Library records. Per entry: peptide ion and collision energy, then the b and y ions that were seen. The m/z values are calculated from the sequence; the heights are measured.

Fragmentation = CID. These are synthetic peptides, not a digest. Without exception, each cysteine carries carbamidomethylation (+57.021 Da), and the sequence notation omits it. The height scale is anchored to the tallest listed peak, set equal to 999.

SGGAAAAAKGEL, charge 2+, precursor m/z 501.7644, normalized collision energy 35
(202.082;60) [b3]
(261.145;50) [y2]
(273.119;150) [b4]
(318.166;70) [y3]
(343.185;30) [b9++]
(344.156;330) [b5]
(371.696;70) [b10++]
(401.227;40) [y9++]
(415.194;320) [b6]
(429.738;100) [y10++]
(436.217;999) [b11++]
(446.261;220) [y4]
(458.248;90) [y11++]
(486.231;350) [b7]
(517.298;420) [y5]
(557.268;190) [b8]
(588.335;709) [y6]
(659.372;839) [y7]
(685.363;200) [b9]
(730.409;470) [y8]
(742.384;180) [b10]
(801.446;30) [y9]
(858.468;40) [y10]
(871.427;689) [b11]

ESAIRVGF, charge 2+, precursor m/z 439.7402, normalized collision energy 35
(166.086;340) [y1]
(217.082;20) [b2]
(223.108;589) [y2]
(288.119;10) [b3]
(296.184;10) [y5++]
(322.176;320) [y3]
(331.703;80) [y6++]
(357.201;30) [b7++]
(401.203;20) [b4]
(478.277;999) [y4]
(557.304;20) [b5]
(591.361;90) [y5]
(656.373;10) [b6]
(662.398;80) [y6]
(713.394;30) [b7]

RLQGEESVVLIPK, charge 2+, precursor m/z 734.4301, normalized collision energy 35
(244.166;240) [y2]
(357.250;30) [y3]
(398.251;10) [b3]
(450.233;80) [b8++]
(470.334;30) [y4]
(499.767;210) [b9++]
(556.309;120) [b10++]
(569.402;10) [y5]
(584.315;30) [b5]
(713.358;40) [b6]
(755.503;10) [y7]
(800.390;30) [b7]
(899.458;180) [b8]
(998.527;260) [b9]
(1111.611;310) [b10]
(1224.695;999) [b11]

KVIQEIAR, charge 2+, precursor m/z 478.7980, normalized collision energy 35
(175.119;50) [y1]
(228.171;70) [b2]
(246.156;50) [y2]
(341.255;70) [b3]
(356.224;10) [b6++]
(359.240;110) [y3]
(365.216;20) [y6++]
(414.751;10) [y7++]
(469.313;40) [b4]
(488.283;170) [y4]
(598.356;50) [b5]
(616.341;390) [y5]
(711.440;40) [b6]
(729.425;999) [y6]
(782.477;40) [b7]
(828.494;529) [y7]

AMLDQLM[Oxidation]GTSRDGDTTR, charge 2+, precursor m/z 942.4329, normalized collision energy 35
(377.214;719) [y3]
(431.196;10) [b4]
(454.215;10) [y8++]
(492.241;10) [y4]
(504.739;20) [y9++]
(533.250;20) [y10++]
(549.263;999) [y5]
(559.254;10) [b5]
(606.767;20) [y11++]
(663.309;20) [y12++]
(664.290;120) [y6]
(672.339;30) [b6]
(696.816;30) [b13++]
(727.339;999) [y13++]
(754.329;10) [b14++]
(784.852;50) [y14++]
(819.374;30) [b7]
(820.391;10) [y7]
(841.394;70) [y15++]
(876.395;20) [b8]
(906.914;40) [y16++]
(907.423;30) [y8]
(1065.492;20) [y10]
(1220.576;80) [b11]
(1335.603;809) [b12]
(1392.625;20) [b13]
(1507.652;509) [b14]
(1608.699;20) [b15]
(1709.747;20) [b16]

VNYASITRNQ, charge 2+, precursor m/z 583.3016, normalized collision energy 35
(214.119;82) [b2]
(261.119;268) [y2]
(359.696;31) [y6++]
(377.182;391) [b3]
(417.220;247) [y3]
(448.219;113) [b4]
(453.246;999) [b8++]
(476.746;113) [y8++]
(510.267;433) [b9++]
(518.268;598) [y4]
(533.767;62) [y9++]
(535.251;62) [b5]
(631.352;216) [y5]
(648.335;175) [b6]
(718.384;422) [y6]
(749.383;433) [b7]
(789.421;381) [y7]
(905.484;525) [b8]
(952.485;196) [y8]
(1019.527;381) [b9]

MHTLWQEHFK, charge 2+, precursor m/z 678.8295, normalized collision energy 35
(269.107;330) [b2]
(294.181;50) [y2]
(370.154;90) [b3]
(431.240;90) [y3]
(437.714;20) [y6++]
(483.238;40) [b4]
(494.256;10) [y7++]
(532.243;40) [b8++]
(544.780;20) [y8++]
(560.283;60) [y4]
(605.777;140) [b9++]
(613.309;200) [y9++]
(669.318;999) [b5]
(688.341;60) [y5]
(797.376;50) [b6]
(874.421;250) [y6]
(926.419;50) [b7]
(987.505;250) [y7]
(1063.478;70) [b8]
(1088.552;500) [y8]
(1210.546;40) [b9]
(1225.611;10) [y9]

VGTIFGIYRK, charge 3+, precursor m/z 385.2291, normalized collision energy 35
(157.097;61) [b2]
(392.229;61) [y6++]
(448.771;121) [y7++]
(466.277;30) [y3]
(499.295;515) [y8++]
(518.297;242) [b5]
(527.806;999) [y9++]

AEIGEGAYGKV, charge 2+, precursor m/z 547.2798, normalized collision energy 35
(201.087;473) [b2]
(246.181;105) [y2]
(303.203;368) [y3]
(314.171;289) [b3]
(371.193;184) [b4]
(390.698;53) [y8++]
(447.240;868) [y9++]
(466.266;473) [y4]
(488.740;500) [b10++]
(500.235;447) [b5]
(511.761;131) [y10++]
(557.257;53) [b6]
(594.325;526) [y6]
(628.294;394) [b7]
(723.367;210) [y7]
(780.389;999) [y8]
(791.357;447) [b8]
(848.378;237) [b9]
(893.473;999) [y9]
(976.473;315) [b10]

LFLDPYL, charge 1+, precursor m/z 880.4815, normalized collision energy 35
(261.160;90) [b2]
(295.165;80) [y2]
(374.244;30) [b3]
(392.218;999) [y3]
(489.271;260) [b4]
(507.245;330) [y4]
(586.324;70) [b5]
(620.329;170) [y5]
(749.387;929) [b6]
(767.397;100) [y6]

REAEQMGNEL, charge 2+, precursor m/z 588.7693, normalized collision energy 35
(261.145;30) [y2]
(286.151;20) [b2]
(357.188;40) [b3]
(375.187;20) [y3]
(432.209;90) [y4]
(458.701;60) [b8++]
(486.231;80) [b4]
(523.222;999) [b9++]
(563.249;110) [y5]
(614.289;160) [b5]
(691.308;50) [y6]
(745.330;220) [b6]
(802.351;60) [b7]
(820.351;20) [y7]
(916.394;110) [b8]
(1045.437;40) [b9]

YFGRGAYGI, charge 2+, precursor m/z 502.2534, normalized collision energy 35
(189.123;130) [y2]
(262.634;20) [b4++]
(311.139;210) [b2]
(326.664;10) [b6++]
(352.187;150) [y3]
(368.160;30) [b3]
(408.195;60) [b7++]
(420.722;70) [y8++]
(423.224;350) [y4]
(436.706;330) [b8++]
(480.245;190) [y5]
(524.262;50) [b4]
(581.283;30) [b5]
(636.346;20) [y6]
(652.320;340) [b6]
(693.368;999) [y7]
(815.383;509) [b7]
(840.436;110) [y8]
(872.405;360) [b8]